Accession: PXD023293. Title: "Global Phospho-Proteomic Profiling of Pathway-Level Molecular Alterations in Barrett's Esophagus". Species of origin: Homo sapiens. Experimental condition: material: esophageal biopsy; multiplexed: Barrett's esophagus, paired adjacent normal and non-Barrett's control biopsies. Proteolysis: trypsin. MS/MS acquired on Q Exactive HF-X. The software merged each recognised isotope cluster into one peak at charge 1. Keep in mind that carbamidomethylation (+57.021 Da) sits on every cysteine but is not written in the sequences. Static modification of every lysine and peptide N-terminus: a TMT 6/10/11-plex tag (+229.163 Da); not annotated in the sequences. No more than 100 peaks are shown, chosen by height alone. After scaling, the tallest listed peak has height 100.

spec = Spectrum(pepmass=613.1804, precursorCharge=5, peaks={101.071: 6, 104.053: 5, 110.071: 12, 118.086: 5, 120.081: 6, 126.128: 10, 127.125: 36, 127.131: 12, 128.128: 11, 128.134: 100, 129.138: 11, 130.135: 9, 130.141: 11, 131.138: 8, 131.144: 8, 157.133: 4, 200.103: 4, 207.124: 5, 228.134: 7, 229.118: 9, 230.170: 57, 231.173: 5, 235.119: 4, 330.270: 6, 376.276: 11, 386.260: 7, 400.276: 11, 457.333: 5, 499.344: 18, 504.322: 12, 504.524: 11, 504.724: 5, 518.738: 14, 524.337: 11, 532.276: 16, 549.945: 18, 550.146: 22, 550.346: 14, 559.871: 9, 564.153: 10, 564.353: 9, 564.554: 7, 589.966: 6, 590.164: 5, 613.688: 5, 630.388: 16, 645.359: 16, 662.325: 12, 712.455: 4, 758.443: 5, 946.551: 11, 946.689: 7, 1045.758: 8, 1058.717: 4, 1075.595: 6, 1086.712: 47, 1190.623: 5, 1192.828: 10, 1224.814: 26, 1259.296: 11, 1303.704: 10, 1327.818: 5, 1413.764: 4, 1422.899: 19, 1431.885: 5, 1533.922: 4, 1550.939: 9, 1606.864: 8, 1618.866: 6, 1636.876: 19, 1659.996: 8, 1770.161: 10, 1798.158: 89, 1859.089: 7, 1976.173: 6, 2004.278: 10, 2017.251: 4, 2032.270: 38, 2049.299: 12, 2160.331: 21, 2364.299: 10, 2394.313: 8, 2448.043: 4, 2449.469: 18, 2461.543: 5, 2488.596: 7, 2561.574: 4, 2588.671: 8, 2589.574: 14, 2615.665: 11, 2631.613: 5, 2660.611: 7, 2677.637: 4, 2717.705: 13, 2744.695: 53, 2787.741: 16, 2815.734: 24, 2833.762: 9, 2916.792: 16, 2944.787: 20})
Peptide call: GLVMVKPGSIKPHQKVEAQV
Certainty: confident
PTMs: only the fixed ones
Chemical formula: C128[13C]16H245N31[15N]4O34S
Precursor error: -0.0 ppm
Intensity explained: 51%
Protein: Elongation factor Tu, mitochondrial (TUFM, P49411)
Position in protein: 340-359
Observed mass: 3060.866 Da
Specificity: one end was not made by the enzyme
Fragment ions: 118.086 y1 +V | 1976.173 y14 | 400.276 b2 +GL | 499.344 b3 +V | 630.388 b4 +M | 1086.712 b6 +VK | 1327.818 b9 +PGS | 1798.158 b11 +IK | 2032.270 b13 +PH | 2160.331 b14 +Q | 1259.296 b15^2 +K | 2944.787 b19 | 228.134 y2-18 | 229.118 y2-17 | 1422.899 b10-18 | 1058.717 a6 | 1770.161 a11 | 2004.278 a13 | 2916.792 a19 | 712.455 internal-PGSIK | 101.071 Imm-Q | 104.053 Imm-M | 110.071 Imm-H | 230.170 tag ion | 126.128 reporter | 127.125 reporter | 127.131 reporter | 128.128 reporter | 128.134 reporter | 129.138 reporter | 130.135 reporter | 130.141 reporter | 131.138 reporter | 131.144 reporter | 231.173 tag ion isotope